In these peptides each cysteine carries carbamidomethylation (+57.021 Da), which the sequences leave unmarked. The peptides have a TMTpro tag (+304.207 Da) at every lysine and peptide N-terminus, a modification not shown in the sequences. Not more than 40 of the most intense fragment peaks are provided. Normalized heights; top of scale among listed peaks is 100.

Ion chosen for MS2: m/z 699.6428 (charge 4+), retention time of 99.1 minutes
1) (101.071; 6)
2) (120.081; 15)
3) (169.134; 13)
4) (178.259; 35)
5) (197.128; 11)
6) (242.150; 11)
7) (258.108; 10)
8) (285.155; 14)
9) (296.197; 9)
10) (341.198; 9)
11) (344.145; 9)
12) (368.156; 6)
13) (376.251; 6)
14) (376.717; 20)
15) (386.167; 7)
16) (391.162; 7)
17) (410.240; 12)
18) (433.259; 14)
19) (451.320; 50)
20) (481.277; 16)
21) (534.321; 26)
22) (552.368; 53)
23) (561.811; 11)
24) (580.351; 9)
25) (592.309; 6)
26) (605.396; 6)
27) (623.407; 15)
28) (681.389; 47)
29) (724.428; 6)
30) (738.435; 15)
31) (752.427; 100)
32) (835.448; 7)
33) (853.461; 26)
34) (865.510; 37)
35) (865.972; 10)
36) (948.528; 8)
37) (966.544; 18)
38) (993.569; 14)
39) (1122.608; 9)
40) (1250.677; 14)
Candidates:
1. ASAFALQEQPVVNAVIDDATK	0.99
Modified residues: only the fixed ones
Molecular formula: C112[13C]14H205N27[15N]4O39
Monoisotopic mass: 2794.5362 Da
Mass error: +2.1 ppm
Backbone bonds with an ion: 14 of 20
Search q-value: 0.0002
Stretches of unproven order: S2-A3, P10-V15
What each peak is:
y1 451.320
y2 552.368
y3 623.407
y4 738.435
y5 853.461
y6 966.544
b1 376.251
b3 534.321
b4 681.389
b5 752.427
b6 865.510
b7 993.569
b8 1122.608
b9 1250.677
y3-H2O 605.396
y5-H2O 835.448
y6-H2O 948.528
a5 724.428
internal PV-CO 169.134
internal PV 197.128
internal LQ 242.150
internal QE 258.108
internal VNA 285.155
internal PVV 296.197
internal IDD 344.145
internal QEQ-H2O 368.156
internal QEQ 386.167
internal PVVN 410.240
internal PVVNA 481.277
Q immonium 101.071
F immonium 120.081

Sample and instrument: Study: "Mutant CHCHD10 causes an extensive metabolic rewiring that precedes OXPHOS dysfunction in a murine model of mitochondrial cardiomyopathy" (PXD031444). organism=Mus musculus. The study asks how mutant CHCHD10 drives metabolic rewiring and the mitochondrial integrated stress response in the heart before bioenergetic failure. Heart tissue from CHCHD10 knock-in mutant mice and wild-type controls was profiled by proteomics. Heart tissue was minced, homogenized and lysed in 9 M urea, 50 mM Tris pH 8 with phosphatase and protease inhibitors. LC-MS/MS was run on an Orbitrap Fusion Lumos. Sample conditions: material: heart. Proteolytic enzyme: trypsin. Tandem mass spectra were obtained on Orbitrap Fusion Lumos by means of HCD fragmentation.